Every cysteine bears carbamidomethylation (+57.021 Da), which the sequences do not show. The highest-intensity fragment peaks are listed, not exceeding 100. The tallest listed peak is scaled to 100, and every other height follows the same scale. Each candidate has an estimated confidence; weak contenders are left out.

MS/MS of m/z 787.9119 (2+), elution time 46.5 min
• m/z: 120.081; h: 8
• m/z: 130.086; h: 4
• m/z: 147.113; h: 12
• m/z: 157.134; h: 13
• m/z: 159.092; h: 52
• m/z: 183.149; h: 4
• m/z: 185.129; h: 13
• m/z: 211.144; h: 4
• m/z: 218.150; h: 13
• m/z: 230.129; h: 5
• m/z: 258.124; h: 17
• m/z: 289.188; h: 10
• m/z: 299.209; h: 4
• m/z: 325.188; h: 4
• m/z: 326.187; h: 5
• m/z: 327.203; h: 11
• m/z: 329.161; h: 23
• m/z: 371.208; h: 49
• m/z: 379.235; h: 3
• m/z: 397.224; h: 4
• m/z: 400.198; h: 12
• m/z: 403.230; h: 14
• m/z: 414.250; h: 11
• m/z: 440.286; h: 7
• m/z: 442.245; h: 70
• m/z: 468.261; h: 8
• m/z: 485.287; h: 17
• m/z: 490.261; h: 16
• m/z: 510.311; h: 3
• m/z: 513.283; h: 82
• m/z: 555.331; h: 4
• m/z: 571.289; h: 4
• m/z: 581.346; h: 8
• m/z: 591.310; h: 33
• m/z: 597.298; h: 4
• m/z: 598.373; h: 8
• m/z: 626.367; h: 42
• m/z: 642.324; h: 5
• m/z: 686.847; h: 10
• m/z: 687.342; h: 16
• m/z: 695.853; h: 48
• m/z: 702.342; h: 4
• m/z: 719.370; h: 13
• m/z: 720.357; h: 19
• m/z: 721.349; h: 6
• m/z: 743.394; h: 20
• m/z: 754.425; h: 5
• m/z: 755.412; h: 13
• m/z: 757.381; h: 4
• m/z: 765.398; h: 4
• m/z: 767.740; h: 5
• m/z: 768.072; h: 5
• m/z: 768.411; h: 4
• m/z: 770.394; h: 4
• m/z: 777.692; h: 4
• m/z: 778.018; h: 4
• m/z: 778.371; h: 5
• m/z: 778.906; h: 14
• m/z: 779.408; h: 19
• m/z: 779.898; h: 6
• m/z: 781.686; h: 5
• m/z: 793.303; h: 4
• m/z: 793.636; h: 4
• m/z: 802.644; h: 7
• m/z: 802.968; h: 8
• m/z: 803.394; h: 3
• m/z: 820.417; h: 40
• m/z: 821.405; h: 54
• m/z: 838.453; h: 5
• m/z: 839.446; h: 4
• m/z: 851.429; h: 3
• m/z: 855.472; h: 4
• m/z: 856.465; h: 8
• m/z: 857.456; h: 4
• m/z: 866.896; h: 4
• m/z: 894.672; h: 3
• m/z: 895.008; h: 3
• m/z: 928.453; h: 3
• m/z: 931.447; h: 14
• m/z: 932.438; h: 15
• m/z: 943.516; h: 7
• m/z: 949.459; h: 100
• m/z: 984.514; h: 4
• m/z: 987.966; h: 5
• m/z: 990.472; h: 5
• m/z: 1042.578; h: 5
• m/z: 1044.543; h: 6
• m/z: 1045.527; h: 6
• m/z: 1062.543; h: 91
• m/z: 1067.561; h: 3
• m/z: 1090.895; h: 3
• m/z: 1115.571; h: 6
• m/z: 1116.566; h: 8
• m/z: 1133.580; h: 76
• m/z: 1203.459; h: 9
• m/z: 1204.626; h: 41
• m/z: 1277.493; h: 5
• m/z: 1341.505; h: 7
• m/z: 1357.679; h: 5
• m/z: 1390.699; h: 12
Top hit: AIWAALQTQ[Deamidated]TSNAAK
Confidence: fairly confident
Close rivals: AIWAALQ[Deamidated]TQTSNAAK (doubtful)
These differ only in where the modification sits.
Molecular formula: C69H111N19O23 | Protein match: UDP-glucose:glycoprotein glucosyltransferase 1 (UGGT1, Q9NYU2) | Position in protein: 813-827 | Precursor neutral mass: 1573.809 Da | Order taken from the database: A1-I2
Fragment annotation under the best match:
ion	m/z
y1-17	130.09
y1	147.11
a2	157.13
Imm-W	159.09
b2	185.13
y2	218.15
internal-WA-28	230.13
internal-WA	258.12
y3	289.19
internal-WAA	329.16
b3	371.21
y4	403.23
a4	414.25
b4	442.25
a5	485.29
y5	490.26
b5	513.28
y6	591.31
a6	598.37
b6	626.37
y13-18(2+)	686.85
y13-17(2+)	687.34
y13(2+)	695.85
y7-18	702.34
y7	720.36
y14-18(2+)	743.39
b7	754.43
precursor-18(2+)	778.91
precursor-18(2+)+i	779.41
y8-18	803.39
y8	821.41
b8-17	838.45
b8	855.47
y9-18	931.45
y9-17	932.44
y9	949.46
b9	984.51
y10	1062.54
b10-18	1067.56
y11-18	1115.57
y11-18+i	1116.57
y11	1133.58
y12	1204.63
b13	1357.68
y13	1390.70

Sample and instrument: Sample origin: Homo sapiens. Protease: trypsin. MS/MS fragmentation: HCD.